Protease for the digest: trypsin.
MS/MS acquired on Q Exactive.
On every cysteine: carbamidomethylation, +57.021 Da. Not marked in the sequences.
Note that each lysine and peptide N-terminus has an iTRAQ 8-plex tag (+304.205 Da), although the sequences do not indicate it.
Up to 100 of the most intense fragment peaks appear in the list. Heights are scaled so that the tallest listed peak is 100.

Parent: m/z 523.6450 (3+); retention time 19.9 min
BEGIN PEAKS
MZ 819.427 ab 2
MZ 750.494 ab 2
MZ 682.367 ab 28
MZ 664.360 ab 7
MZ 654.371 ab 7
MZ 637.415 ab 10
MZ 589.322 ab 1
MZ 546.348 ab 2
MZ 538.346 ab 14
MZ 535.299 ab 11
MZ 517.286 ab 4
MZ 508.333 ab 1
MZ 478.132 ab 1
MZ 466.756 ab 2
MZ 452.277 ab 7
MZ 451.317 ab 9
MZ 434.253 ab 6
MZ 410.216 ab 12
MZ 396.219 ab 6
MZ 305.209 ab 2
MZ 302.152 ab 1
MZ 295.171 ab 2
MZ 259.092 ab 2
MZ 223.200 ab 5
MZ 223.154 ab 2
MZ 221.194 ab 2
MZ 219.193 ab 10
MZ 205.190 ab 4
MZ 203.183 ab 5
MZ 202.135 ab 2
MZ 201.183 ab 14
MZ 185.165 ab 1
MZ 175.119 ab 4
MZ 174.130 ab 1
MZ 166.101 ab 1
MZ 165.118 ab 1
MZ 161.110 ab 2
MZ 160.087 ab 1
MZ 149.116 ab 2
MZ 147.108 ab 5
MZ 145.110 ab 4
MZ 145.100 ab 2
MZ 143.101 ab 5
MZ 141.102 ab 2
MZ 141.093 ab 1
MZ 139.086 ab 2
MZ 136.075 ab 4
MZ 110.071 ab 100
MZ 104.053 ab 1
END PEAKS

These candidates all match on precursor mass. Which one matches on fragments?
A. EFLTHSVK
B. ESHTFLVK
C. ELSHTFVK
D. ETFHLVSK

Pick D, ETFHLVSK. How many b and y ions match? 4 for A, 2 for B, 2 for C and 10 for D.

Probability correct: 99%
Peak assignments: imm(H) = 110.071; cleaved tag = 305.209; b4^2+ = 410.216; b1 = 434.253; y1 = 451.317; b5^2+ = 466.756; b2-H2O = 517.286; b2 = 535.299; y2 = 538.346; y3 = 637.415; a3 = 654.371; b3-H2O = 664.360; b3 = 682.367; y4 = 750.494; b4 = 819.427